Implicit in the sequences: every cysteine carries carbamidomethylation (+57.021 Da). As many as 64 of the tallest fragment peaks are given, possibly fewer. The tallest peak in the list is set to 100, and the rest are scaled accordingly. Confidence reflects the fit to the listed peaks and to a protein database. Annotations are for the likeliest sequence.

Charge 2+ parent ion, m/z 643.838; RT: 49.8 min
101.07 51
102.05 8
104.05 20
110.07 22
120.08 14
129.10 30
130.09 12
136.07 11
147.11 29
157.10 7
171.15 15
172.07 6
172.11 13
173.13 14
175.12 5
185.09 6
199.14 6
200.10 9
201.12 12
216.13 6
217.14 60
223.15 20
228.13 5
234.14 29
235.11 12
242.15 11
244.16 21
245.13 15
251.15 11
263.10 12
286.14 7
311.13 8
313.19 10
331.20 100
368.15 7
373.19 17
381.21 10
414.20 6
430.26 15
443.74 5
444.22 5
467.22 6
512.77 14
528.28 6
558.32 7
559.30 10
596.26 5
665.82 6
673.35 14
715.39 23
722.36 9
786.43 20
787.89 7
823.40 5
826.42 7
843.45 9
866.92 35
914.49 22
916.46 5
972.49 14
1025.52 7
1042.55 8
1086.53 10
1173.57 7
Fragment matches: 102.05 [imm E] | 129.10 [y1-H2O+] | 130.09 [y1-NH3+] | 147.11 [y1+] | 173.13 [a2+] | 201.12 [b2+] | 244.16 [y2+] | 313.19 [y3-H2O+] | 331.20 [y3+] | 414.20 [NGEL internal] | 558.32 [y5+] | 673.35 [y6+] | 786.43 [y7+] | 972.49 [y9+] | 1086.53 [y10+] | 1173.57 [y11+]
Best match: LSNGELDNISPK
Match confidence: 90%
PTMs: none; Molecular formula: C54H91N15O21; Calculated monoisotopic mass: 1285.6514 Da; Matched intensity: 34%; Organism: Sparus aurata; Observed mass: 1285.661 Da; Order not fixed by the main ion series: G4-E5, N8-I9

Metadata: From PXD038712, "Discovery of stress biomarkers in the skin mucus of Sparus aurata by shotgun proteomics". Sampled organism(s): Sparus aurata. Skin mucus diluted, solubilised with DTT/EDTA buffer, cleaned up with a 2D clean-up kit, SP3 preparation, trypsin/LysC digestion; nanoLC C18 (50 cm) on Q Exactive, positive DDA top-10 HCD. Sample conditions: material: skin mucus; treatment: hypoxia. The proteins were cleaved with trypsin. Instrument: Q Exactive.